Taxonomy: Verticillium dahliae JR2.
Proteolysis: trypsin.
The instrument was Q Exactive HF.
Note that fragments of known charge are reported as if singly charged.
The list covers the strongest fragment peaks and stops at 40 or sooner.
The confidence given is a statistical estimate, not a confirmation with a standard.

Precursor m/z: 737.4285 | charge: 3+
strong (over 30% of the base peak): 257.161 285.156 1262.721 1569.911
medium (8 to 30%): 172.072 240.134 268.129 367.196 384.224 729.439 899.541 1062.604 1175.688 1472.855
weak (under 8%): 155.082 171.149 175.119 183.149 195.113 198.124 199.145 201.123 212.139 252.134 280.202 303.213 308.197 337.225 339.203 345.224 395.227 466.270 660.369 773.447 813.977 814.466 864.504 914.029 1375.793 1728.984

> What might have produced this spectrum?
[Carbamidomethyl]-NLVVTGPPISLYGLNAQLRK (confidence 85%)

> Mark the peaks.
303.21 = y2, 308.20 = y5²⁺, 729.44 = y6, 899.54 = y8, 1062.60 = y9, 1175.69 = y10, 1262.72 = y11, 1375.79 = y12, 1472.86 = y13, 1569.91 = y14, 813.98 = y15²⁺, 914.03 = y17²⁺, 172.07 = b1, 285.16 = b2, 384.22 = b3, 268.13 = b2-NH3, 367.20 = b3-NH3, 466.27 = b4-NH3, 257.16 = a2, 155.08 = int GP, 171.15 = int VV-CO, 195.11 = int PP, 199.15 = int VV, 201.12 = int VT, 252.13 = int GPP, 395.23 = int PPIS

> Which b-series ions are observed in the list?
b1, b2 and b3.